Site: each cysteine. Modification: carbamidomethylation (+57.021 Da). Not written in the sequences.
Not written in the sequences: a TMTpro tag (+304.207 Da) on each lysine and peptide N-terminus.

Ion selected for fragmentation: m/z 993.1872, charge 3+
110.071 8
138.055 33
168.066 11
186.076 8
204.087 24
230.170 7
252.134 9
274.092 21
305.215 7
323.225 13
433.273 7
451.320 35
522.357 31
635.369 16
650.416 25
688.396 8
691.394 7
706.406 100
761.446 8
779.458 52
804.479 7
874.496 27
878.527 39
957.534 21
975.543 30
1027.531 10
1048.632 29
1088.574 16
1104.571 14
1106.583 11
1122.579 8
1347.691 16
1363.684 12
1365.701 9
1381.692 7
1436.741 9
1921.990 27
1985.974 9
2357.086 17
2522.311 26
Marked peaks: y1 +K 451.320; y2 +A 522.357; y3 +Q 650.416; y4 +E 779.458; y5 +V 878.527; y7 +GL 1048.632; b1 +Q 433.273; b3 +TT 635.369; b4 +A 706.406; b6 +PA 874.496; b7 +T 975.543; b8 +M 1106.583; b11 +STA 1365.701; b12 +A 1436.741; y4-H2O 761.446; y17-NH3 1985.974; b4-H2O 688.396; b7-H2O 957.534; b8-H2O 1088.574; b11-H2O 1347.691; cleaved tag 305.215
Proposed sequence: QTTAPATMSTAASGTTM[Oxidation]GLVEQAK [fairly confident]
Modified residues: oxidation on M17; Molecular formula: C112[13C]14H215N29[15N]4O44S2; Precursor error: +0.2 ppm; Share of listed intensity explained: 65%; Bond coverage: 14 of 23; Observed mass: 2976.540 Da

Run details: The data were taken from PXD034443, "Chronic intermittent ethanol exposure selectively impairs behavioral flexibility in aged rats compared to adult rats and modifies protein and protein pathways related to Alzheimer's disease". Taxon: Rattus norvegicus. Digestion was done with trypsin. Instrument | Q Exactive HF.